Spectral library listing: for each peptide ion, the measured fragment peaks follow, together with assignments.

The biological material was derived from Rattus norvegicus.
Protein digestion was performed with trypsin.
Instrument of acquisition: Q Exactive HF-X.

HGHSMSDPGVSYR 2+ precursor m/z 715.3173
225.100	7	internal HS
232.250	2	?
251.100	2	?
264.110	2	internal GHS-18
282.120	3	internal GHS
302.160	2	?
310.120	2	?
314.140	24	b3-18
332.150	6	b3
341.220	5	?
356.150	2	?
391.200	2	?
401.160	3	?
408.180	3	?
419.170	2	?
425.210	3	?
465.170	2	?
558.200	8	?
609.270	4	y11-18(2+)
615.220	3	?
618.280	10	y11(2+)
629.270	3	?
637.790	2	y12-18(2+)
646.790	3	y12(2+)
661.330	2	y6-17
678.360	100	y6
689.860	3	?
690.350	2	?
697.330	3	?
697.810	4	?
706.320	7	parent-18(2+)
706.810	5	parent-17(2+)
707.300	3	?
734.270	5	b7-18
752.280	16	b7
880.420	4	y8
1011.460	6	y9
1012.450	5	?
1098.480	18	?
1170.060	2	?
1235.550	7	y11
1292.570	3	y12
1293.560	3	?
Estimated confidence: secure